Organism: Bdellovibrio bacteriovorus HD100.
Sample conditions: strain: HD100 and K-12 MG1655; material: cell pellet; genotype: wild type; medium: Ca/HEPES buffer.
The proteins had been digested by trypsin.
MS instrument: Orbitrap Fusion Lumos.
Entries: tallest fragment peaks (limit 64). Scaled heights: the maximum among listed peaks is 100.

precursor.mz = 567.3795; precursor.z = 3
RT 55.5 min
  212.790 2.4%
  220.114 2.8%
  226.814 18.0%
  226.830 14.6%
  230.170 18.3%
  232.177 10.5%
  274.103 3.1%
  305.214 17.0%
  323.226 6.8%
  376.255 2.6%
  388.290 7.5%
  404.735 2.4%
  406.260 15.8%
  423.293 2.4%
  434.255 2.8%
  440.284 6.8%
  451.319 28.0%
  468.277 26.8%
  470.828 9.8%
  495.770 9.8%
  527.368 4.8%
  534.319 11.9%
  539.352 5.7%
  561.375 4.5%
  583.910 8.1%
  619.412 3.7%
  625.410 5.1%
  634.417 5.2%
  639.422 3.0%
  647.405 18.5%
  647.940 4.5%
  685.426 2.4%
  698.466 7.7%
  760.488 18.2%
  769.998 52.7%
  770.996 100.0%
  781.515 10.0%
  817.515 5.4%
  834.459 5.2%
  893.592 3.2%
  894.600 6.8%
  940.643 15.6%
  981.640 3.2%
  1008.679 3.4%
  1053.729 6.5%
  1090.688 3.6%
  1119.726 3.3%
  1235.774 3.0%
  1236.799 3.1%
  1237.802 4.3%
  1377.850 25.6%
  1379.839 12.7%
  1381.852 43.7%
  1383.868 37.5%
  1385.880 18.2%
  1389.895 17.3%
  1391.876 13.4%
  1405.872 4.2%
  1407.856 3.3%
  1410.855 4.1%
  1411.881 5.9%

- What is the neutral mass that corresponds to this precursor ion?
  1699.117 Da, which is the difference m/z − 1.00728 multiplied by 3.

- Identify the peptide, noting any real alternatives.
    [+304.2071]-TQLLGK[+304.2071]K[+304.2071] (0.99)

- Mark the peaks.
  451.319 is y1 | 940.643 is y3 | 470.828 is y3++ | 1053.729 is y4 | 527.368 is y4++ | 583.910 is y5++ | 647.940 is y6++ | 406.260 is b1 | 534.319 is b2 | 647.405 is b3 | 760.488 is b4 | 817.515 is b5 | 625.410 is b6++ | 639.422 is y6-NH3++ | 619.412 is a3 | 561.375 is precursor-H2O+++ | 305.214 is whole tag

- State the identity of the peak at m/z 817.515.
  Peak at m/z 817.515, assigned b5: the first 5 residues (TQLLG), charge 1+.